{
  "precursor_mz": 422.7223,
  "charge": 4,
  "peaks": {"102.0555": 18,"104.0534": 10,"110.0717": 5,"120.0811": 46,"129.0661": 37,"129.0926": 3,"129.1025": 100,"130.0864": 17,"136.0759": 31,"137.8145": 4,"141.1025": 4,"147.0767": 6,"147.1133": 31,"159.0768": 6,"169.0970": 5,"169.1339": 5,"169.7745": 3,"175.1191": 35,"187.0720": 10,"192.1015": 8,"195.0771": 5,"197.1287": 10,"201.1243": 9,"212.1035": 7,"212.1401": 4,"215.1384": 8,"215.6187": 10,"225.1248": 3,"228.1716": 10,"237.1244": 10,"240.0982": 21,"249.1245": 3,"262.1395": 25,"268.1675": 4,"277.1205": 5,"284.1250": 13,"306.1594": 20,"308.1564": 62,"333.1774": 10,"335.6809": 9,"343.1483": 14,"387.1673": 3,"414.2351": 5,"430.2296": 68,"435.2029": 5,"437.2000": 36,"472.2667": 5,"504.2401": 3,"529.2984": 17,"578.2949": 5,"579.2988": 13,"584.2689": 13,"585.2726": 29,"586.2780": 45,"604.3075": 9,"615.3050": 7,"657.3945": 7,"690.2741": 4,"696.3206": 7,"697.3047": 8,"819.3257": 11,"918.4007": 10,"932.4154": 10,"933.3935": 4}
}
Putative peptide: IERDTMGEVKVPADK 0.99
Modified residues: none
Calculated monoisotopic mass: 1686.8611 Da
Mass error: -0.6 ppm
Bonds covered: 8 of 14
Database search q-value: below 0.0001
Species: Bacillus subtilis
Precursor neutral mass: 1686.860 Da
Fragment ions:
y1-H2O 129.10
y4 430.23
b5 2+ 308.16
y1 147.11
y2 262.14
imm(E) 102.06
y1-NH3 130.09
y5 529.30
internal-PAD 284.13
y11-NH3 2+ 579.30
imm(M) 104.05
b8 932.42
y4 2+ 215.62
y3 333.18
a2 215.14
y6 657.39
b5 615.31
internal-GEVK 414.24
internal-VPA 268.17
b2-H2O 225.12
b4-NH3 2+ 249.12

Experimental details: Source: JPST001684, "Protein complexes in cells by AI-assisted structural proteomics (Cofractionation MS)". Sample: Bacillus subtilis subsp. subtilis str. 168. Recorded for this sample: strain: 168. The protein sample was treated with trypsin for digestion. Acquisition was done on Q Exactive.